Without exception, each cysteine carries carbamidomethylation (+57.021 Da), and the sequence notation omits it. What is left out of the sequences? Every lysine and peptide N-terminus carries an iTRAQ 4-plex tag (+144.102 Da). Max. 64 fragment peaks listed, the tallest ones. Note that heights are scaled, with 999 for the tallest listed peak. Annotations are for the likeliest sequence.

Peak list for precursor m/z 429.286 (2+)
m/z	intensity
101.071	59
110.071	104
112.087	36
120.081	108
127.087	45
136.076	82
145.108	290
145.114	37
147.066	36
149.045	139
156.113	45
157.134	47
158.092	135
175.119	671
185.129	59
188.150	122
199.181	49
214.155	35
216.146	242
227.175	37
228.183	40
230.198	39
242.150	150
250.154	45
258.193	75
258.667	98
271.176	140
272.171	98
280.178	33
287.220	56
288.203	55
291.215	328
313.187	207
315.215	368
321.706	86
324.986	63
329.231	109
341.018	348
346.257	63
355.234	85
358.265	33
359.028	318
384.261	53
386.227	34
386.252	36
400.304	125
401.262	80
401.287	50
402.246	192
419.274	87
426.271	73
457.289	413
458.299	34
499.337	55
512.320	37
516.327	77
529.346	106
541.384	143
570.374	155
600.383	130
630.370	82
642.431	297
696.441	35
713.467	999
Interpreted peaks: 175.119 = y1 +R, 288.203 = y2 +L, 401.287 = y3 +L, 529.346 = y5 +GA, 600.383 = y6 +A, 258.193 = b1 +I, 329.231 = b2 +A, 386.252 = b3 +G, 457.289 = b4 +A, 570.374 = b5 +L, 158.092 = y1-NH3, 271.176 = y2-NH3, 384.261 = y3-NH3, 512.320 = y5-NH3, 230.198 = a1, 242.150 = internal GAL, 313.187 = internal AGAL, 355.234 = internal GALL, 112.087 = imm. R-NH3, 145.108 = cleaved tag
First choice: IAGALLR
Conf.: about even, 50%
Alternative assignments: LAGALLR, about even, 50%
The sequence fits with Ile and with Leu.
Observed mass: 856.557 Da

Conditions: Taxonomy: Mus musculus. Sample details: material: sperm; itraq mix: Cmtm4 knockout and wild type. The enzyme used for digestion was trypsin. Spectra from Q Exactive.